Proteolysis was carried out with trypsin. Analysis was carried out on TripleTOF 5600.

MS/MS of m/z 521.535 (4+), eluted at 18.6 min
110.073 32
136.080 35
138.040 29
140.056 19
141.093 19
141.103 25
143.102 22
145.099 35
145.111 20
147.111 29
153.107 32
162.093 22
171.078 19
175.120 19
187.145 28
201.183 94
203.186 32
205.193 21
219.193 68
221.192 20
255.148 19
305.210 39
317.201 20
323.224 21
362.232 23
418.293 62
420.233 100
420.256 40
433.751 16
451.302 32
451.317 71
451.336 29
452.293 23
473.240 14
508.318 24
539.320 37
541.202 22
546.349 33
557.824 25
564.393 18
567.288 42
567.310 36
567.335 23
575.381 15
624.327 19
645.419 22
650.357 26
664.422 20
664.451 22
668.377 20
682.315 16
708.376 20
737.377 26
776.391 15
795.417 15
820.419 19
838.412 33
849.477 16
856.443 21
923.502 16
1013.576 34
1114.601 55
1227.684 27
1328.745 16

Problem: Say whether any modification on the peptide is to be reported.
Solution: Yes. What should be reported: an iTRAQ 8-plex tag on the N-terminus and an iTRAQ 8-plex tag on K13.

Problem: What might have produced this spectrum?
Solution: [iTRAQ8plex]-DFTSTITFSDGRK[iTRAQ8plex]
Estimated confidence: very high, 99%
Could also be: none in contention

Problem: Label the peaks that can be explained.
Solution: [(451.317, "y1"), (664.451, "y3"), (433.751, "y5 2+"), (1013.576, "y6"), (1114.601, "y7"), (1227.684, "y8"), (1328.745, "y9"), (420.233, "b1"), (567.310, "b2"), (856.443, "b5"), (849.477, "y5-NH3"), (650.357, "b3-H2O"), (737.377, "b4-H2O"), (838.412, "b5-H2O"), (539.320, "a2"), (305.210, "cleaved tag")]

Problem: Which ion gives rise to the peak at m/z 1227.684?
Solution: m/z 1227.684, ion y8, the last 8 residues (ITFSDGRK), charge 1+.

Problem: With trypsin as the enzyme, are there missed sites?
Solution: 1, namely after R12.

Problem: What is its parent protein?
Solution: non-specific serine/threonine protein kinase (Ahy_B04g073476, A0A444ZQI3), residues 1330 to 1342 (not unique: other genes encoding it, 1).

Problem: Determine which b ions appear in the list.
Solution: b1, b2 and b5.